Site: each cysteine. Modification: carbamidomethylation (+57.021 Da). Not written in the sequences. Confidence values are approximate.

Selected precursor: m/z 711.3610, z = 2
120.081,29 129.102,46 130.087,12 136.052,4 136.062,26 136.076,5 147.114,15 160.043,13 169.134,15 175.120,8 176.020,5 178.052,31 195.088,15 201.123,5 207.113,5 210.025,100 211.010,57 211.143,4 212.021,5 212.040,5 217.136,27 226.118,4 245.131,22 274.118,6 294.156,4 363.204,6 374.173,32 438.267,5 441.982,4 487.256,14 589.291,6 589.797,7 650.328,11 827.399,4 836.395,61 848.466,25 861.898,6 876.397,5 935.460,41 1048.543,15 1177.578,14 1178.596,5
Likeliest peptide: LMELVGESEKMR [99%]
PTMs: none; Molecular formula: C59H104N16O20S2; Mass error: +1.4 ppm; Share of listed intensity explained: 35%; Bond coverage: 6 of 11; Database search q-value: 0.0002; Protein: (thale cress) hypothetical protein (AXX17_At3g09680, A0A384LIF9); Organism: Arabidopsis thaliana; Neutral mass: 1420.707 Da; Order not shown by the fragments: L1-M2, G6-E7, S8-M11
Fragment matches: y(1) 175.120 | y(5) 650.328 | y(7) 836.395 | y(8) 935.460 | y(9) 1048.543 | y(10) 1177.578 | y(10)^2+ 589.291 | b(2) 245.131 | b(3) 374.173 | b(4) 487.256 | a(2) 217.136 | y(10)^2+ 13C 589.797

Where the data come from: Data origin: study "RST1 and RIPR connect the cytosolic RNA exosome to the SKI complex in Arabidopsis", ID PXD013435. Organism: Arabidopsis thaliana. Sample conditions: strain: Col-0; material: flower buds. The digest was prepared with trypsin. Analysis was carried out on Q Exactive.